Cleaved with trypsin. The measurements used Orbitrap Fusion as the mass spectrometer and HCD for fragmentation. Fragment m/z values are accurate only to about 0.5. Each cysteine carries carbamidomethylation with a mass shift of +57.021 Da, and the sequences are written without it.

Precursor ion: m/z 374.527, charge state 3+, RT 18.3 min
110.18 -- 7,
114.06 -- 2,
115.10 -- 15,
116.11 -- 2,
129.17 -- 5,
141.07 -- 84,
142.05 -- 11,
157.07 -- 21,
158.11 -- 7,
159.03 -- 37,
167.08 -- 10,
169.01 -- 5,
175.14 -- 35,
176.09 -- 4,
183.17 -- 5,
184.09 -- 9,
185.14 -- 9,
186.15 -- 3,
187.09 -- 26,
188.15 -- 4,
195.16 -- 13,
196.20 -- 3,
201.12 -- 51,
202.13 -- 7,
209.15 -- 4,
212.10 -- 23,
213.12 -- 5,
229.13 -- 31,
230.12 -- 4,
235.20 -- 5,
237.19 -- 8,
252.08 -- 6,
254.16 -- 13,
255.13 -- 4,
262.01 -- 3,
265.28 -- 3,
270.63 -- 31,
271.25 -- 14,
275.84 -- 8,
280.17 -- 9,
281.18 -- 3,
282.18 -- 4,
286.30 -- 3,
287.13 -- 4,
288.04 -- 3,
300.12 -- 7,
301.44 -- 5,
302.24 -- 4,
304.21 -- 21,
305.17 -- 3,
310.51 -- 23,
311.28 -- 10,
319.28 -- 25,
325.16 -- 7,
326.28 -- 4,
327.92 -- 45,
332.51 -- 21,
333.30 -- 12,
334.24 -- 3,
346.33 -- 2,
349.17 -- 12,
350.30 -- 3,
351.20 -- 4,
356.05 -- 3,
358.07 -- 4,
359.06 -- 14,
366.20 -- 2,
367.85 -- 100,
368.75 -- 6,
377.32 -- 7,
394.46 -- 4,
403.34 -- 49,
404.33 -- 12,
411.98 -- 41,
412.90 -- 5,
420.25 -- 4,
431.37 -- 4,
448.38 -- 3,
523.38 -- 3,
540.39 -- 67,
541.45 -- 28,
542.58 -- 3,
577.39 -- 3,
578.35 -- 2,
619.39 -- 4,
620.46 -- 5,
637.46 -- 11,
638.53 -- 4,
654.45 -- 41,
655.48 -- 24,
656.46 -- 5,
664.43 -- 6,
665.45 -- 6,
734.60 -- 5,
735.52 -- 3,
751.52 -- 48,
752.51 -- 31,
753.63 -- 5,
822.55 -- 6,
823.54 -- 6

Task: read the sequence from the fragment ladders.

Precursor neutral mass is 1120.559 Da (m/z 374.527, charge state 3+).

y series, read from the C-terminus, starting from water plus a proton (19.018):
y1 175.14: +156.12 = R
y2 304.21: +129.07 = E
y3 403.34: +99.13 = V
y4 540.39: +137.05 = H
y5 654.45: +114.06 = N
y6 751.52: +97.07 = P
y7 822.55: +71.03 = A
Last y -> MH+ (whole peptide): 299.02 = a gap that may be L/I + W (this step gives no order)

Result: [gap 299.02]APNHVER, incomplete where a mass is shown.

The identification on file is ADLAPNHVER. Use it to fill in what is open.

299.02 = ADL (calculated 299.148)
Total: 1120.563 Da calculated, 1120.559 Da from the precursor.

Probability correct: 0.99
Ion assignments:
540.39,y4
403.34,y3
751.52,y6
327.92,y5^2+
411.98,y7^2+
654.45,y5
159.03,a2
175.14,y1
752.51,y6 M+1
541.45,y4 M+1
187.09,b2
304.21,y2
404.33,y3 M+1
110.18,Imm-H
822.55,y7
282.18,b3-H2O
523.38,y4-NH3